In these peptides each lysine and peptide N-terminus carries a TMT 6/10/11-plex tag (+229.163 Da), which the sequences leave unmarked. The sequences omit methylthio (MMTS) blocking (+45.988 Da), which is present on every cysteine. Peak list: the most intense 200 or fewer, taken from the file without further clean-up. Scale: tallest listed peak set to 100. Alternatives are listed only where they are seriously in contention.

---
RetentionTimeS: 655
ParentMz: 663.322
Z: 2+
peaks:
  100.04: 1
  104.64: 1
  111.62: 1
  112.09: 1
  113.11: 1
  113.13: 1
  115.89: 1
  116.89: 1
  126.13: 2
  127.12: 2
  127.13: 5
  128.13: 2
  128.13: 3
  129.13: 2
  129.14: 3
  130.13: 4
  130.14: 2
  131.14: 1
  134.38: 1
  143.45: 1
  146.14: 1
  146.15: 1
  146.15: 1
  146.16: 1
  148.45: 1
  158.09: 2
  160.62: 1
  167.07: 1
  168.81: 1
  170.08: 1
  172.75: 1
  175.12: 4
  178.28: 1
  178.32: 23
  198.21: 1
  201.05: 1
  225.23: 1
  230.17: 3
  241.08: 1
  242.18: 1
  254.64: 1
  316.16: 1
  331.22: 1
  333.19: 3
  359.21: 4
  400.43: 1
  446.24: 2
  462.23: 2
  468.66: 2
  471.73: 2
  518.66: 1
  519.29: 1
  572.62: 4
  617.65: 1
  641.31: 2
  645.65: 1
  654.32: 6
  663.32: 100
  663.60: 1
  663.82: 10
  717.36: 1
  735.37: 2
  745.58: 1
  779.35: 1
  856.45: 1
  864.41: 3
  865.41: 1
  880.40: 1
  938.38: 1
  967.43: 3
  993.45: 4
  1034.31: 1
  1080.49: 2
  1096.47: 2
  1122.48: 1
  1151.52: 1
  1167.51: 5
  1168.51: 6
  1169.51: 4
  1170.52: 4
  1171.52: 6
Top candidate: ESTTSEQ(+0.98)SAR - near certain, 99%
Mods: deamidation on Q7 | Share of listed intensity explained: 67% | Bonds covered: 8 of 9 | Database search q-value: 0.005 | Protein match: ATP synthase F(1) complex subunit gamma, mitochondrial (Atp5f1c, Q91VR2) | Protein positions: 244-253 | Measured neutral mass: 1324.629 Da
Labelled peaks:
- imm. R-17, 112.09
- reporter, 126.13
- reporter, 127.12
- reporter, 127.13
- reporter, 128.13
- reporter, 128.13
- reporter, 129.13
- reporter, 129.14
- reporter, 130.13
- reporter, 130.14
- reporter, 131.14
- y1-17, 158.09
- y1, 175.12
- whole tag, 230.17
- y3-17, 316.16
- a1, 331.22
- y3, 333.19
- b1, 359.21
- b2, 446.24
- y4, 462.23
- a3, 519.29
- prec-18(2+), 654.32
- prec(2+), 663.32
- prec(2+) iso1, 663.82
- b5-18, 717.36
- b5, 735.37
- y7, 779.35
- b6, 864.41
- b6 iso1, 865.41
- y8, 880.40
- y9, 967.43
- b7, 993.45
- b8, 1080.49
- b9, 1151.52

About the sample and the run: Derived from Mus musculus. Sample details: strain: C57BL/6J; material: quadriceps muscle; extract: TiO2 phosphopeptide enrichment (acetyl-lysine flow-through); sex: female; mixed groups: young, aged, aged + Corylin, pooled reference. Digest: trypsin. Spectra from Orbitrap Fusion Lumos.